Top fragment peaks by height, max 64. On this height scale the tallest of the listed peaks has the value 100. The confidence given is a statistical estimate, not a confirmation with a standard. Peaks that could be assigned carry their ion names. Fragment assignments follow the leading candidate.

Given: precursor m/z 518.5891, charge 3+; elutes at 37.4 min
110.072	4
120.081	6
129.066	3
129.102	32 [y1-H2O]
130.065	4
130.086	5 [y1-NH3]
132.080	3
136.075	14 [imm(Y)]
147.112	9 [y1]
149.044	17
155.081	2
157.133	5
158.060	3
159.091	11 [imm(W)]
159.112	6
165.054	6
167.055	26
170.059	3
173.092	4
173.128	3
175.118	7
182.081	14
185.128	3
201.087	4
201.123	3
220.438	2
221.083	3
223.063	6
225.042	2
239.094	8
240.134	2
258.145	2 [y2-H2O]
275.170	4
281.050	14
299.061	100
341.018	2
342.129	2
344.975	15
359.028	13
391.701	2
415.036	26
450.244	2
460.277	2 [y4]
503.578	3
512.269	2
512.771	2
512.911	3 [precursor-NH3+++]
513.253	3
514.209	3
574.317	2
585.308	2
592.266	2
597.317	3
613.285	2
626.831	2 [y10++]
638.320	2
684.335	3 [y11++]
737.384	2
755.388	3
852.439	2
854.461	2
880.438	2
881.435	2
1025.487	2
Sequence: WDKDEYEKLAEK
Match probability: 90%
PTMs: none
Calculated monoisotopic mass: 1552.7409 Da
Backbone bonds with an ion: 4 of 11
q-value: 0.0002
Protein: Zinc finger matrin-type protein 2 (ZMAT2, Q96NC0)
Protein positions: 16-27
Neutral mass: 1552.745 Da
Stretches of unproven order: K3-K8, L9-E11

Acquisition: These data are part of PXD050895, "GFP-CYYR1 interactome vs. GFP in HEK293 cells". Sample species: Homo sapiens. The sample: strain: HEK293; material: cell lysate; extract: GFP-Trap affinity pull-down. The protease here was trypsin. Acquired on Q Exactive HF-X with HCD.